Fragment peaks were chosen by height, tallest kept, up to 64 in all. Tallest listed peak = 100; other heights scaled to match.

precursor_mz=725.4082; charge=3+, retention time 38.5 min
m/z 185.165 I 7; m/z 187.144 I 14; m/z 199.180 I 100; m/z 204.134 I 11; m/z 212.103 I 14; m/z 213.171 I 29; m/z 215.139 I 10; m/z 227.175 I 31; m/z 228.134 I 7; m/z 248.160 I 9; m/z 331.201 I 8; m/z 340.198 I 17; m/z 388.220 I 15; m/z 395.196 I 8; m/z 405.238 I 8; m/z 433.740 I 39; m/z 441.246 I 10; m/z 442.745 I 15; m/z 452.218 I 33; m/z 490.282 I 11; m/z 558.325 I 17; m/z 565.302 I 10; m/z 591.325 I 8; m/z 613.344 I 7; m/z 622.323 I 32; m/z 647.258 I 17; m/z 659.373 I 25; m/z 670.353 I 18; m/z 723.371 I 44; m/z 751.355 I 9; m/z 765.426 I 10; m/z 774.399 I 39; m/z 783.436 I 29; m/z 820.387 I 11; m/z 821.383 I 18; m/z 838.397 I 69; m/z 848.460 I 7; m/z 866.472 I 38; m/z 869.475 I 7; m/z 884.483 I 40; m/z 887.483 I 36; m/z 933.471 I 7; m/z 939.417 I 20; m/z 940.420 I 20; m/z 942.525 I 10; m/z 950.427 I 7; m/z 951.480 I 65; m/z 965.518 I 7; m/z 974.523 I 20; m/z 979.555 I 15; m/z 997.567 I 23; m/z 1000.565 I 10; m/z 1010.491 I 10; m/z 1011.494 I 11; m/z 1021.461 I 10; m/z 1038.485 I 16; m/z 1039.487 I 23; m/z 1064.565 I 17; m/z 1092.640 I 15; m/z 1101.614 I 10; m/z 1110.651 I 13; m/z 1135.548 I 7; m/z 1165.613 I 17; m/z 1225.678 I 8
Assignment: LIPNKTAGTLTIIDTGIGM(ox)TK, 99%
Mods: oxidation on M19
Chemical formula: C95H168N24O31S
Monoisotopic mass: 2173.2028 Da
Mass error: -0.0 ppm
Protein: Heat shock protein 83 (Hsp83, P02828)
Position in protein: 68-88
Taxon: Drosophila melanogaster
Annotation:
- internal-TL-CO, 187.144
- a2+, 199.180
- internal-PN, 212.103
- internal-TL, 215.139
- b2+, 227.175
- internal-GIG, 228.134
- y2+, 248.160
- internal-PNK, 340.198
- y4-CH4SO+, 388.220
- y3+, 395.196
- internal-PNKT, 441.246
- y4+, 452.218
- y6-CH4SO+, 558.325
- y5+, 565.302
- y6+, 622.323
- y7-CH4SO+, 659.373
- y7+, 723.371
- y8-CH4SO+, 774.399
- y8-H2O+, 820.387
- y8+, 838.397
- y9-CH4SO+, 887.483
- y9-H2O+, 933.471
- y19-CH4SO++, 942.525
- y9+, 951.480
- y19-H2O++, 965.518
- y19++, 974.523
- y10-CH4SO+, 1000.565
- y10+, 1064.565
- b11-H2O+, 1092.640
- y11-CH4SO+, 1101.614
- b11+, 1110.651
- y11+, 1165.613
Another precursor seems to contribute: RSSFIC(cam)MGVIAEGC(cam)SEAIGK, 3+, precursor 724.68. Ions: y2+ 204.134, b5+ 591.325, b6+ 751.355, y8+ 821.383, b8+ 939.417, y9+ 950.427, y10+ 1021.461, b9+ 1038.485

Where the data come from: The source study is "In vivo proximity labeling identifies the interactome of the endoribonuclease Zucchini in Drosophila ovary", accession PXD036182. Sampled organism(s): Drosophila melanogaster. The enzyme used for digestion was trypsin. Fragmentation was carried out by HCD, with Orbitrap Eclipse as the instrument.